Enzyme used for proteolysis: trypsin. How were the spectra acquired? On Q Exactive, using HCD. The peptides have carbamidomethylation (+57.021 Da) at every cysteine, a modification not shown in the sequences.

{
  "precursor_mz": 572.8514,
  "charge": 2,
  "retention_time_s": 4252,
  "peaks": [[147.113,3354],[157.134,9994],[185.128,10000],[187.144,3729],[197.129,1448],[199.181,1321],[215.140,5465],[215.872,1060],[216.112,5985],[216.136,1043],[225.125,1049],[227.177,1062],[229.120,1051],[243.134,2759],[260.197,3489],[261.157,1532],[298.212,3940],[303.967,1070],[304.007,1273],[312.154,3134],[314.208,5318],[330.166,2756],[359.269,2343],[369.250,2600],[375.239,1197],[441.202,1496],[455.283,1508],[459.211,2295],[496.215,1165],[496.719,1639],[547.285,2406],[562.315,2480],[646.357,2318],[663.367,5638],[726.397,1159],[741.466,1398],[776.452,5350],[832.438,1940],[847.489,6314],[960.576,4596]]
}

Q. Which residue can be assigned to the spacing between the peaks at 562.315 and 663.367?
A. Spacing 101.052 -> threonine (T), residue mass 101.048.

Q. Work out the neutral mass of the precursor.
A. The neutral mass is 1143.688 Da, from (m/z − 1.00728) × 2.

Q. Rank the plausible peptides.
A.
- AILALTSTLNK (confidence 99%)

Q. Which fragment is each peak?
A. 185.128 = b2, 157.134 = a2, 847.489 = y8, 663.367 = y6, 215.140 = internal-LT, 776.452 = y7, 960.576 = y9, 298.212 = b3, 187.144 = internal-LT-CO, 147.113 = y1, 369.250 = b4, 562.315 = y5, 261.157 = y2, 197.129 = internal-LT-H2O, 199.181 = internal-IL-CO, 227.177 = internal-IL